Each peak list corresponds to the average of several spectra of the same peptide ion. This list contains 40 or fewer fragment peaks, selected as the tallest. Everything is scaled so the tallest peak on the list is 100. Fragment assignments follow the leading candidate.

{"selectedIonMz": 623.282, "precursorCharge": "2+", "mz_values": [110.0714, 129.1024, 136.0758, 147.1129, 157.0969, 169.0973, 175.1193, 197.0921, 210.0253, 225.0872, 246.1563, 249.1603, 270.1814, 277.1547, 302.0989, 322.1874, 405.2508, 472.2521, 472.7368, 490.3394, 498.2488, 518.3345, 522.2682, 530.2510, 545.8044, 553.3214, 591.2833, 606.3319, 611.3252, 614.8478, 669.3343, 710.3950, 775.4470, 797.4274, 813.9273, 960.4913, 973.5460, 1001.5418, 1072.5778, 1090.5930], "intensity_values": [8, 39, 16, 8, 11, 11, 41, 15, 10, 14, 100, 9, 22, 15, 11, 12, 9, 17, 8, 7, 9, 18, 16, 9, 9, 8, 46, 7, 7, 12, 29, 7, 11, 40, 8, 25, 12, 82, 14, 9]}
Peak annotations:
175.1193,y1 +R
522.2682,y4 +FAE
669.3343,y5 +F
797.4274,y6 +K
472.7368,y7 2+ +M[Oxidation]
530.2510,y8 2+ +D
302.0989,b3 +ADD
498.2488,y8-CH4SO 2+
591.2833,precursor-CH4SO 2+
Best match: ADDM[Oxidation]KFFAER
Reliability: 99%
Other possibilities: none in contention
Chemical formula: C54H80N14O18S; Intensity explained: 28%; Cleavages seen: 6 of 9; Protein's organism: Escherichia coli

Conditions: The sample originates from Escherichia coli. Fragmentation = HCD.